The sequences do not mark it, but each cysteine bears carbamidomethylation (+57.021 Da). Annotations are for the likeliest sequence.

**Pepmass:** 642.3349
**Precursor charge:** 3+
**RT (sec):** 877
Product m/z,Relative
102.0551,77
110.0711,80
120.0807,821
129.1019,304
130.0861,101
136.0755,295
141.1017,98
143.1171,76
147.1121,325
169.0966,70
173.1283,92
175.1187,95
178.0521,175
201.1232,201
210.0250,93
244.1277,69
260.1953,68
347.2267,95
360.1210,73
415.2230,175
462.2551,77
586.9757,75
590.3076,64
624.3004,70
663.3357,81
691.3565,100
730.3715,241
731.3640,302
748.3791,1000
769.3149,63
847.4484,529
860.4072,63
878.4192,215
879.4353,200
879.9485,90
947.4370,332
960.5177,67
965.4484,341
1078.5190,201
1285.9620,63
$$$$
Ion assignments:
mz,ion
147.1121,y1
260.1953,y2
347.2267,y3
462.2551,y4
590.3076,y5
691.3565,y6
748.3791,y7
847.4484,y8
960.5177,y9
878.4192,b8
965.4484,b9
129.1019,y1-18
130.0861,y1-17
730.3715,y7-18
415.2230,y8-18^2
169.0966,b2-17
141.1017,b3-18^2
860.4072,b8-18
947.4370,b9-18
173.1283,internal SI-28
201.1232,internal SI
102.0551,immonium E
120.0807,immonium F
Peptide candidates:
  KGLDSTEFSIVGTQDSLK, 99%
Formula: C83H137N21O31
Calculated mass: 1923.9789 Da
Precursor mass error: +2.0 ppm
Explained intensity: 72%
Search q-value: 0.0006
From protein: Probable glutamate--tRNA ligase, cytoplasmic (gluS, Q54KB8)
Observed mass: 1923.983 Da
Order not fixed by the main ion series: K1-F8

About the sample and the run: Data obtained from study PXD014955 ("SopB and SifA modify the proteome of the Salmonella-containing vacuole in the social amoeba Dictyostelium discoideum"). The study covers Dictyostelium discoideum and Salmonella enterica subsp. enterica serovar Typhimurium str. 14028S. Sample details: fraction: gel slice 4. Digestion was done with trypsin. Fragmentation by HCD; spectra measured on Q Exactive.